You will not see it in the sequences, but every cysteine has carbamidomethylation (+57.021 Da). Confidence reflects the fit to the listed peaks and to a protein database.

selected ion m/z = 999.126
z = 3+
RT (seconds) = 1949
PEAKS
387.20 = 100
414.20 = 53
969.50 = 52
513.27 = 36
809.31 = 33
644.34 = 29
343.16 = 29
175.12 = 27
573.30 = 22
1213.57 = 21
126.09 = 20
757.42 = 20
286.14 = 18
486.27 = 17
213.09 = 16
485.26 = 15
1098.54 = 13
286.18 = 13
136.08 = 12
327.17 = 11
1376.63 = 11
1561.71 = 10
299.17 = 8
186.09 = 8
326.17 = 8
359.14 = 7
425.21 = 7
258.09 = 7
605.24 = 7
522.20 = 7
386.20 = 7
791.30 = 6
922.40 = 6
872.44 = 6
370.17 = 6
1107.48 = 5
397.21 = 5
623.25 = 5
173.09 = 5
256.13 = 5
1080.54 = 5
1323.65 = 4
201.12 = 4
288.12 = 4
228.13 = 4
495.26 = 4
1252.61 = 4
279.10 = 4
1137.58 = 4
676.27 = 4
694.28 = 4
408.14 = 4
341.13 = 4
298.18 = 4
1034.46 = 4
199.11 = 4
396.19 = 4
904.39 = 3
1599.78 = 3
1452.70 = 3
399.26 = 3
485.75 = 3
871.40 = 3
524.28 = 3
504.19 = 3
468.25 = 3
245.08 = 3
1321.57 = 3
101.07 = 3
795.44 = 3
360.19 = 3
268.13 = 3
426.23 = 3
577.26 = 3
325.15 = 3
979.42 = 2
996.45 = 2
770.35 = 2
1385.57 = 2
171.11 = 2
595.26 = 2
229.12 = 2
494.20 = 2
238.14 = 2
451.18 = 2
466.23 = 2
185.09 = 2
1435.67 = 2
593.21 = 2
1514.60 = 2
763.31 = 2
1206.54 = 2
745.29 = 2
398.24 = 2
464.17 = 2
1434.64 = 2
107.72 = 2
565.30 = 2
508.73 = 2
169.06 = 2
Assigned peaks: 101.07 [imm Q] | 126.09 [imm K(ac)-17] | 136.08 [imm Y] | 171.11 [int. AV] | 173.09 [int. TA] | 175.12 [y1] | 185.09 [int. PD-28] | 186.09 [int. GQ] | 201.12 [int. DI-28] | 213.09 [int. PD] | 228.13 [int. K[Acetyl]G] | 229.12 [int. DI] | 245.08 [int. DE] | 258.09 [int. PC] | 268.13 [b2-18] | 279.10 [int. YD] | 286.14 [b2] | 288.12 [int. TAD] | 299.17 [int. K[Acetyl]GA] | 325.15 [b3-18] | 326.17 [int. PDI] | 341.13 [int. PCT-18] | 343.16 [b3] | 359.14 [int. PCT] | 370.17 [y3-17] | 386.20 [a4] | 387.20 [y3] | 396.19 [b4-18] | 398.24 [int. K[Acetyl]GAV] | 408.14 [int. YDE] | 414.20 [b4] | 451.18 [int. YTAD] | 464.17 [int. GQYD] | 486.27 [y4] | 495.26 [b5-18] | 508.73 [b9-18^2] | 513.27 [b5] | 522.20 [int. PCTY] | 573.30 [y5] | 595.26 [b11-17^2] | 623.25 [int. PCTYT] | 644.34 [y6] | 757.42 [y7] | 770.35 [b7] | 871.40 [b8] | 872.44 [y8] | 969.50 [y9] | 1034.46 [b9] | 1080.54 [y10-18] | 1098.54 [y10] | 1206.54 [b11] | 1213.57 [y11] | 1321.57 [b12] | 1376.63 [y12] | 1434.64 [b13] | 1561.71 [y14]
Peptide call: DK[Acetyl]GAVPCTYTADIGQYDEPDIASVPDR, probability 0.99
Modified residues: acetylation on K2
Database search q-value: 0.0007
Neutral mass: 2994.356 Da

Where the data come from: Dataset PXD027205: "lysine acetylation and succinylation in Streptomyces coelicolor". Sampled organism(s): Streptomyces coelicolor. The peptides result from digestion with trypsin. Instrument = Q Exactive HF-X; fragmentation = HCD.